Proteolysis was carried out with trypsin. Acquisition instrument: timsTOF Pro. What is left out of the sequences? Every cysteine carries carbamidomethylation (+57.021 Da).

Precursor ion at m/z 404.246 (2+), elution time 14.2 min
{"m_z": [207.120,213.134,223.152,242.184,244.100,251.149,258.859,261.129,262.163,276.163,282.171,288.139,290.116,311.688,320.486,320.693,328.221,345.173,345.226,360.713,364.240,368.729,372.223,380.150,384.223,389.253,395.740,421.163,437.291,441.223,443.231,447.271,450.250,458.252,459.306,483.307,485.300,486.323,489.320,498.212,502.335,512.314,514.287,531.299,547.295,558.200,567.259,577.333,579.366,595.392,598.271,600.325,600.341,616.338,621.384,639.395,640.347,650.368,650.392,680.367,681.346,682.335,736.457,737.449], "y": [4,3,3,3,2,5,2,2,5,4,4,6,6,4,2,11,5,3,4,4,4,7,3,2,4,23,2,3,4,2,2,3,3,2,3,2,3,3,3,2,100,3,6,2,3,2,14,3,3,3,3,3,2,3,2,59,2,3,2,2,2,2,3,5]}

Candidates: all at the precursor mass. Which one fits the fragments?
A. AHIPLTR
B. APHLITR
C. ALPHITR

B
b and y ion matches: 4 for A, 6 for B and 4 for C.

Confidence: almost certain, 99%
Interpreted peaks: 251.149 -> int. HL; 276.163 -> y2; 311.688 -> y5-NH3++; 368.729 -> y6++; 372.223 -> y3-NH3; 389.253 -> y3; 485.300 -> y4-NH3; 502.335 -> y4; 621.384 -> y5-H2O; 639.395 -> y5; 736.457 -> y6